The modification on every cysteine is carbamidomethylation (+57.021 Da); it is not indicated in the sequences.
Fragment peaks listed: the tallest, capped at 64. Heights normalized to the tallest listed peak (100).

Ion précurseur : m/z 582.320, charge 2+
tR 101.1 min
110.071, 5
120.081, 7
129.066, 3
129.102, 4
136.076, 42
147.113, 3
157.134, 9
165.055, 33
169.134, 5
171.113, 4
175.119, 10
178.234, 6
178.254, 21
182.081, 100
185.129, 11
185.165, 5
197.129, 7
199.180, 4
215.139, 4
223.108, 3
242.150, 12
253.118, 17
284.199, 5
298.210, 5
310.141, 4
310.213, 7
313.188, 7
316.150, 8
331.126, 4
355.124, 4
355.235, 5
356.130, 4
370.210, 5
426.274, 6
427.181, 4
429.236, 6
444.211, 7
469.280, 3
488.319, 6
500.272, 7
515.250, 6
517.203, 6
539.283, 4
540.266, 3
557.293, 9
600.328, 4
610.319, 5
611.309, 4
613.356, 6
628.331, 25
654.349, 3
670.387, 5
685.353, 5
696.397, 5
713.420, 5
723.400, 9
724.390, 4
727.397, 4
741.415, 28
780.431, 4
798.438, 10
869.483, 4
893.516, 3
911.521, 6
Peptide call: IALQSDLLGAY
Confidence: tentative
Alternatives: IAIQSDLLGAY - tentative
Peak assignments, assuming the first: y1 (182.081) | imm. Y (136.076) | b7 (741.415) | b6 (628.331) | y2 (253.118) | int(LQ) (242.150) | b2 (185.129) | b7-H2O (723.400) | a2 (157.134) | int(SDL) (316.150) | int(ALQ) (313.188) | int(LQSD) (444.211) | b9 (911.521) | b4 (426.274) | int(SDLL) (429.236) | b3 (298.210) | b6-H2O (610.319) | int(LLG) (284.199) | int(LLGA) (355.235) | a7 (713.420) | int(LG) (171.113) | y3 (310.141) | b7-NH3 (724.390) | b6-NH3 (611.309) | int(QSD) (331.126) | b9-H2O (893.516) | int(GA) (129.066)

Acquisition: Source species: Moorella thermoacetica ATCC 39073. Conditions of this sample: strain: ATCC 39073. Protease for the digest: trypsin. Spectra were acquired by HCD fragmentation; the instrument was Orbitrap Fusion Lumos.